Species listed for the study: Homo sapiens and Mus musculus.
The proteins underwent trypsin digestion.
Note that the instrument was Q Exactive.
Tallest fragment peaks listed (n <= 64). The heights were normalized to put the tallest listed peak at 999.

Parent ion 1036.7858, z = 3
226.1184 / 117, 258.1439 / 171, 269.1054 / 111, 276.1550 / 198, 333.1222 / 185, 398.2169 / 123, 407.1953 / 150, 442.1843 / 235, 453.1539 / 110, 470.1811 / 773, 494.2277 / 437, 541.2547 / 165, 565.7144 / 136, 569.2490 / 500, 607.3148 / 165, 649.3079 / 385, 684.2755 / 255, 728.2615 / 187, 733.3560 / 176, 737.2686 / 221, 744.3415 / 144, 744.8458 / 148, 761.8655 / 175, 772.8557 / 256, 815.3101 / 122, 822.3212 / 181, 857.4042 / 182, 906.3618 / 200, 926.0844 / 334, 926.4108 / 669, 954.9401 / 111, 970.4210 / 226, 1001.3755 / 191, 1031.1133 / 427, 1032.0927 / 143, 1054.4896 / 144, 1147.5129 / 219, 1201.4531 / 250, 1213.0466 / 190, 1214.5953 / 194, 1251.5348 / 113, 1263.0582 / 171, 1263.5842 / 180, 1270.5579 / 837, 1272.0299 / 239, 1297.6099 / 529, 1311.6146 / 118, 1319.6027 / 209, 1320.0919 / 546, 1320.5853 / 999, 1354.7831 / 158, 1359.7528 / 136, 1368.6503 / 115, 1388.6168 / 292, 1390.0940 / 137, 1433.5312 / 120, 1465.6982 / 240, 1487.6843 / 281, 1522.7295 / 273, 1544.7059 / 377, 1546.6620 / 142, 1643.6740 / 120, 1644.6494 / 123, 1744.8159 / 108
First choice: unassigned